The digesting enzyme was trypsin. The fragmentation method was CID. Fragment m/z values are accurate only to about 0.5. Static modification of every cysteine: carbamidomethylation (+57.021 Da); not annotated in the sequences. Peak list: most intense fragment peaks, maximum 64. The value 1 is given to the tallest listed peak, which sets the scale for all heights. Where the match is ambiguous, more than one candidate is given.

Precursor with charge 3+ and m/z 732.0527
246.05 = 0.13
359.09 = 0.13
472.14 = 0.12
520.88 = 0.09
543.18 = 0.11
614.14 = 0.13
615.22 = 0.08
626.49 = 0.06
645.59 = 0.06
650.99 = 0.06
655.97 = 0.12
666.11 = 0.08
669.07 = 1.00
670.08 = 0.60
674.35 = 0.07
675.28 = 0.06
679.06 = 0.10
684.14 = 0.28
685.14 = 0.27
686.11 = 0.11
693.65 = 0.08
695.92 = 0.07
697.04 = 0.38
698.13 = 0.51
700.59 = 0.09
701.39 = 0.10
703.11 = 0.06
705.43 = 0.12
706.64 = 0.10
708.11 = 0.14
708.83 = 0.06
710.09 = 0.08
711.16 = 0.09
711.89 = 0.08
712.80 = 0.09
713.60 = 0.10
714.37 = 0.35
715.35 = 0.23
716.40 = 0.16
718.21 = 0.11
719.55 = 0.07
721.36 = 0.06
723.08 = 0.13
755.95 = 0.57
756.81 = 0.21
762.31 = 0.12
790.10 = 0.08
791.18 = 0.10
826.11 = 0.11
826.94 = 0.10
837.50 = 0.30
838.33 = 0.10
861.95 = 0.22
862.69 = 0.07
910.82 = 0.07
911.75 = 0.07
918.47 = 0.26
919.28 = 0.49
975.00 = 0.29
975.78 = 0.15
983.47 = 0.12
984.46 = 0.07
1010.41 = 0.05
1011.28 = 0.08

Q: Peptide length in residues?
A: 21 residues in total.

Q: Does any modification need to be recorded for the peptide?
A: No.

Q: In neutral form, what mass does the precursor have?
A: It is 2193.136 Da, since (m/z − 1.00728) × 3 gives that value.

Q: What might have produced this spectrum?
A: DLEYYPSGSIVDGLAAALLAR, probability 99%

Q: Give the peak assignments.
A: y(2) 246.05, y(3) 359.09, y(4) 472.14, y(5) 543.18, y(6) 614.14, b(5)-H2O 666.11, b(5) 684.14, y(16)++ 755.95, y(17)++ 837.50, b(17)++ 861.95, b(18)++ 918.47, y(18)++ 919.28, y(19)++ 983.47, b(20)++ 1010.41

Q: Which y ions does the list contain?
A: y2, y3, y4, y5, y6, y16, y17, y18 and y19.

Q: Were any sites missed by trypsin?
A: No missed sites.

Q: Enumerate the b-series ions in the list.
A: b5, b17, b18 and b20.

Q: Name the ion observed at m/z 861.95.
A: The signal at m/z 861.95 corresponds to b(17)++, namely the first 17 residues (DLEYYPSGSIVDGLAAA), charge 2+.